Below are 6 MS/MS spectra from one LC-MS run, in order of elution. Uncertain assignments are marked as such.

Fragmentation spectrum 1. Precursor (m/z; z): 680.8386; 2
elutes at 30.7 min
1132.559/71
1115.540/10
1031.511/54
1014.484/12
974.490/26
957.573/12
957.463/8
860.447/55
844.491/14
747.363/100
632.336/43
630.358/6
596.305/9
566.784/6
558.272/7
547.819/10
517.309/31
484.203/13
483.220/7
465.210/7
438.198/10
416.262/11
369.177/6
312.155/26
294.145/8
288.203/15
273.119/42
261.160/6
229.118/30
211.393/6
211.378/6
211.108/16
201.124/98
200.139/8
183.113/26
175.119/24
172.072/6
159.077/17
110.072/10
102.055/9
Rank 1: EVTGNLDDTQLR
Estimated confidence: 99%
Chemical formula: C55H93N17O23
Error: -0.3 ppm
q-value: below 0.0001
Peak assignments:
1132.559/71 <y10>
1115.540/10 <y10-NH3>
1031.511/54 <y9>
1014.484/12 <y9-NH3>
974.490/26 <y8>
957.573/12 <?>
957.463/8 <y8-NH3>
860.447/55 <y7>
844.491/14 <?>
747.363/100 <y6>
632.336/43 <y5>
630.358/6 <?>
596.305/9 <b6-H2O>
566.784/6 <y10++>
558.272/7 <y10-NH3++>
547.819/10 <?>
517.309/31 <y4>
484.203/13 <b5-NH3>
483.220/7 <b5-H2O>
465.210/7 <?>
438.198/10 <?>
416.262/11 <y3>
369.177/6 <b4-H2O>
312.155/26 <b3-H2O>
294.145/8 <?>
288.203/15 <y2>
273.119/42 <internal-TGN>
261.160/6 <?>
229.118/30 <b2>
211.393/6 <?>
211.378/6 <?>
211.108/16 <b2-H2O>
201.124/98 <a2>
200.139/8 <?>
183.113/26 <?>
175.119/24 <y1>
172.072/6 <internal-GN>
159.077/17 <internal-TG>
110.072/10 <?>
102.055/9 <a1>

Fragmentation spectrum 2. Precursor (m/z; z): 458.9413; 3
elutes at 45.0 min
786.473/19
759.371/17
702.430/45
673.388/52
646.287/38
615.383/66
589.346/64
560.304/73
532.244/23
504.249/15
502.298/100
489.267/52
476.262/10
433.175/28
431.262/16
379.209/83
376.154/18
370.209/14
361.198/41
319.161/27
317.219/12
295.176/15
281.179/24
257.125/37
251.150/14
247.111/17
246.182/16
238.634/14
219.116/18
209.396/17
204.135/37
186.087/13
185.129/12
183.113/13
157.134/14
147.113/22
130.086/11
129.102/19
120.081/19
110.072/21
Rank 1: HIQPLILAGLDGK
Estimated confidence: 99%
Chemical formula: C63H107N17O17
Error: -0.7 ppm
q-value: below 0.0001
Peak assignments:
786.473/19 <y8>
759.371/17 <?>
702.430/45 <b6>
673.388/52 <y7>
646.287/38 <?>
615.383/66 <?>
589.346/64 <b5>
560.304/73 <y6>
532.244/23 <?>
504.249/15 <?>
502.298/100 <?>
489.267/52 <y5>
476.262/10 <b4>
433.175/28 <?>
431.262/16 <?>
379.209/83 <b3>
376.154/18 <?>
370.209/14 <?>
361.198/41 <b3-H2O>
319.161/27 <y3>
317.219/12 <?>
295.176/15 <b5++>
281.179/24 <?>
257.125/37 <?>
251.150/14 <b2>
247.111/17 <?>
246.182/16 <?>
238.634/14 <b4++>
219.116/18 <?>
209.396/17 <?>
204.135/37 <y2>
186.087/13 <?>
185.129/12 <internal-LA>
183.113/13 <?>
157.134/14 <internal-LA-CO>
147.113/22 <y1>
130.086/11 <y1-NH3>
129.102/19 <y1-H2O>
120.081/19 <?>
110.072/21 <immonium H>
Another precursor seems to contribute: M[+15.9949]VEGVNILANAVK (3+), giving y2 246.182, b2 247.111, y3 317.219, b3 376.154, y4 431.262, b4 433.175, y5 502.298, b5 532.244, y6 615.383, b6 646.287, b7 759.371

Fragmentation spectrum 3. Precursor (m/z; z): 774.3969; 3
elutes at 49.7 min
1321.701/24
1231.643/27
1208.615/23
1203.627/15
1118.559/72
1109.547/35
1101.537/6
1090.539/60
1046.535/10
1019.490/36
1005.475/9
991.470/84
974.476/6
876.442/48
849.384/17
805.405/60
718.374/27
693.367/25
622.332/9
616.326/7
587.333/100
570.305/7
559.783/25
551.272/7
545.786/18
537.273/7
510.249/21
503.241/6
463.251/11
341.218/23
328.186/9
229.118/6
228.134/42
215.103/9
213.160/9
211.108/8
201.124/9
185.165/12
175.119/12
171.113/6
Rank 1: GISNLHAPNDVIVDASMPAMIR
Estimated confidence: 99%
Chemical formula: C99H165N29O31S2
Error: +0.9 ppm
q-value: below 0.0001
Peak assignments:
1321.701/24 <?>
1231.643/27 <b12>
1208.615/23 <?>
1203.627/15 <y11>
1118.559/72 <b11>
1109.547/35 <?>
1101.537/6 <b11-NH3>
1090.539/60 <y10>
1046.535/10 <?>
1019.490/36 <b10>
1005.475/9 <?>
991.470/84 <y9>
974.476/6 <?>
876.442/48 <y8>
849.384/17 <?>
805.405/60 <y7>
718.374/27 <y6>
693.367/25 <b7>
622.332/9 <b6>
616.326/7 <b12++>
587.333/100 <y5>
570.305/7 <y5-NH3>
559.783/25 <b11++>
551.272/7 <b11-NH3++>
545.786/18 <?>
537.273/7 <?>
510.249/21 <b10++>
503.241/6 <?>
463.251/11 <?>
341.218/23 <?>
328.186/9 <internal-DVI>
229.118/6 <?>
228.134/42 <?>
215.103/9 <internal-DV>
213.160/9 <internal-VI>
211.108/8 <?>
201.124/9 <internal-IS>
185.165/12 <internal-VI-CO>
175.119/12 <y1>
171.113/6 <b2>
Another precursor seems to contribute: VQLVGDDLFVTNTK (2+), giving b2 228.134, b3 341.218, y4 463.251, y10 1109.547, y11 1208.615, y12 1321.701

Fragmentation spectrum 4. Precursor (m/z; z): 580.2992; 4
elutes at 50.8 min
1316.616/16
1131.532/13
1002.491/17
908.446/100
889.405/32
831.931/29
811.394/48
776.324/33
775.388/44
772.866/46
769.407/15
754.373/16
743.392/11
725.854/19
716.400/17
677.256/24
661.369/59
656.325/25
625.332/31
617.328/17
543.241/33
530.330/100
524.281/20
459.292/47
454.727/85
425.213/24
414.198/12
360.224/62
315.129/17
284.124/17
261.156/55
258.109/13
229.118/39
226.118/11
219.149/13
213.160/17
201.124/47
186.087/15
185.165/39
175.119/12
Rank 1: VEGQELLVM[+15.9949]REEDIMAVVNK
Estimated confidence: 99%
Chemical formula: C98H168N26O34S2
Error: +0.8 ppm
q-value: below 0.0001
Peak assignments:
1316.616/16 <?>
1131.532/13 <?>
1002.491/17 <?>
908.446/100 <?>
889.405/32 <?>
831.931/29 <y14++>
811.394/48 <?>
776.324/33 <?>
775.388/44 <y13++>
772.866/46 <b13++>
769.407/15 <b7>
754.373/16 <?>
743.392/11 <y13-CH4SO++>
725.854/19 <y12++>
716.400/17 <?>
677.256/24 <?>
661.369/59 <y6>
656.325/25 <b6>
625.332/31 <?>
617.328/17 <?>
543.241/33 <b5>
530.330/100 <y5>
524.281/20 <?>
459.292/47 <y4>
454.727/85 <?>
425.213/24 <?>
414.198/12 <b4>
360.224/62 <y3>
315.129/17 <internal-EGQ>
284.124/17 <?>
261.156/55 <y2>
258.109/13 <internal-QE>
229.118/39 <b2>
226.118/11 <?>
219.149/13 <?>
213.160/17 <?>
201.124/47 <a2>
186.087/15 <internal-GQ>
185.165/39 <?>
175.119/12 <?>
Another precursor seems to contribute: VIFVEGALPGETVSYR (3+), giving y1 175.119, b2 213.160, y3 425.213, y4 524.281, y5 625.332, b7 716.400, y6 754.373, y7 811.394, y8 908.446

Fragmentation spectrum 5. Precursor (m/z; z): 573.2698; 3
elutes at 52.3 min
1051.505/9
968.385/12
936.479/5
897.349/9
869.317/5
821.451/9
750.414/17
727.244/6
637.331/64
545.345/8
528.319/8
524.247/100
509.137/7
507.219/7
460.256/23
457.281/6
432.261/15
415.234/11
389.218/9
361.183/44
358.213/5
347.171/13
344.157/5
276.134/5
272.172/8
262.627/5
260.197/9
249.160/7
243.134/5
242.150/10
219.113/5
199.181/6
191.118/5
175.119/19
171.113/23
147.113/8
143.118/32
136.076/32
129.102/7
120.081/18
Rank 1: AVAFMM[+15.9949]DDALLYGER
Estimated confidence: 55%
Next best: AVAFM[+15.9949]MDDALLYGER (confidence 40%)
Positional isomers that this scan does not fully resolve.
Peak assignments for the leading candidate:
1051.505/9 <y9>
968.385/12 <b9>
936.479/5 <y8>
897.349/9 <b8>
869.317/5 <?>
821.451/9 <y7>
750.414/17 <y6>
727.244/6 <?>
637.331/64 <y5>
545.345/8 <?>
528.319/8 <?>
524.247/100 <y4>
509.137/7 <internal-MM[+15.9949]DD>
507.219/7 <y4-NH3>
460.256/23 <?>
457.281/6 <?>
432.261/15 <?>
415.234/11 <?>
389.218/9 <b4>
361.183/44 <y3>
358.213/5 <?>
347.171/13 <?>
344.157/5 <y3-NH3>
276.134/5 <?>
272.172/8 <?>
262.627/5 <y4++>
260.197/9 <?>
249.160/7 <?>
243.134/5 <?>
242.150/10 <b3>
219.113/5 <internal-AF>
199.181/6 <?>
191.118/5 <internal-AF-CO>
175.119/19 <y1>
171.113/23 <b2>
147.113/8 <?>
143.118/32 <a2>
136.076/32 <immonium Y>
129.102/7 <?>
120.081/18 <immonium F>

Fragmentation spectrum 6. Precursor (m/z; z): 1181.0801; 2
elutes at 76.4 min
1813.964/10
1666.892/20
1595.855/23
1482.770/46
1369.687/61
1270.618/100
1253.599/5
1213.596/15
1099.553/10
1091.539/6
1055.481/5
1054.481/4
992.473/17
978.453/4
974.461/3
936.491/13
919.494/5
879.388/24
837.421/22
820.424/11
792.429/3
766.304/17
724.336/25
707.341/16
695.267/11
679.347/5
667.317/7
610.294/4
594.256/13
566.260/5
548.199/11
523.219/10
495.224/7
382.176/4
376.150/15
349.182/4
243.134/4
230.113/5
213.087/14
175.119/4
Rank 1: GDPDYFALLVGNYVLGGGGFSSR
Estimated confidence: 99%
Chemical formula: C108H157N27O33
Error: +0.8 ppm
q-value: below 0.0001
Peak assignments:
1813.964/10 <y18>
1666.892/20 <y17>
1595.855/23 <y16>
1482.770/46 <y15>
1369.687/61 <y14>
1270.618/100 <y13>
1253.599/5 <y13-NH3>
1213.596/15 <y12>
1099.553/10 <y11>
1091.539/6 <b10>
1055.481/5 <?>
1054.481/4 <?>
992.473/17 <b9>
978.453/4 <?>
974.461/3 <b9-H2O>
936.491/13 <y10>
919.494/5 <?>
879.388/24 <b8>
837.421/22 <y9>
820.424/11 <?>
792.429/3 <?>
766.304/17 <b7>
724.336/25 <y8>
707.341/16 <internal-PDYFAL>
695.267/11 <b6>
679.347/5 <?>
667.317/7 <y7>
610.294/4 <y6>
594.256/13 <internal-PDYFA>
566.260/5 <?>
548.199/11 <b5>
523.219/10 <internal-PDYF>
495.224/7 <?>
382.176/4 <internal-YFA>
376.150/15 <internal-PDY>
349.182/4 <y3>
243.134/4 <?>
230.113/5 <?>
213.087/14 <internal-DP>
175.119/4 <y1>

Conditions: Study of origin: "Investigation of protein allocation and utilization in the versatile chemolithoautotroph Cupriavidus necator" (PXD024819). Derived from Cupriavidus necator H16. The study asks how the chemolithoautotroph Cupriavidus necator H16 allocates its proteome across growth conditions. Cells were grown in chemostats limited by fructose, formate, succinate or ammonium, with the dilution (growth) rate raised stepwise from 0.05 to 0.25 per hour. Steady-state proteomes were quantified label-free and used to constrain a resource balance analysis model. Sample conditions: strain: H16 (DSM 428); genome: GCA_000009285.2; material: whole cells; setting: chemostat steady state; medium: minimal medium, ammonium limitation (fructose carbon source); dilution rate: 0.20 per hour. The sample was digested using trypsin. The measurements used Q Exactive HF as the mass spectrometer and HCD for fragmentation.